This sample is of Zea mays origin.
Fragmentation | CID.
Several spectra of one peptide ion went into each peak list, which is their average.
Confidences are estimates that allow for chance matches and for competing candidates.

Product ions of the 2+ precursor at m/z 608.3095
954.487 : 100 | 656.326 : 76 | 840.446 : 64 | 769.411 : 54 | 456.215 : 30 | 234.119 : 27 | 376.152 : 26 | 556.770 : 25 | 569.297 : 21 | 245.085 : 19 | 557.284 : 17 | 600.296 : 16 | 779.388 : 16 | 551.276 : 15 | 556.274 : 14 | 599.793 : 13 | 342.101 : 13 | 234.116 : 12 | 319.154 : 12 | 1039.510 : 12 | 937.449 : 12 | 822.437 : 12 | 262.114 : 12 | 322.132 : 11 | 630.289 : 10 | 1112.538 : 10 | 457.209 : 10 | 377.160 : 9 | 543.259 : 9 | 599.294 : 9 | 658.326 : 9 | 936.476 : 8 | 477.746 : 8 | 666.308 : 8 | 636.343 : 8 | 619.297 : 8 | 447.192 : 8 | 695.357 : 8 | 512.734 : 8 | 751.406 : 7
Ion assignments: 234.119 = a2, 245.085 = b2-NH3, 262.114 = b2, 319.154 = y3, 376.152 = b3, 377.160 = b3+i, 447.192 = b4, 456.215 = y4, 477.746 = b9²⁺, 543.259 = b5-NH3, 551.276 = y10²⁺, 569.297 = y5, 599.294 = precursor-H2O²⁺, 599.793 = precursor-NH3²⁺, 600.296 = precursor-NH3²⁺+i, 630.289 = b6-NH3, 656.326 = y6, 751.406 = y7-H2O, 769.411 = y7, 822.437 = y8-H2O, 840.446 = y8, 936.476 = b9-H2O, 937.449 = b9-NH3, 954.487 = b9
Plausible peptides:
  NFNALSIHGDK	almost certain
Mods: none
Molecular formula: C53H82N16O17
Calculated monoisotopic mass: 1214.6044 Da
Explained intensity: 75%
Cleavages seen: 9 of 10
Residues the ladder does not order: D10-K11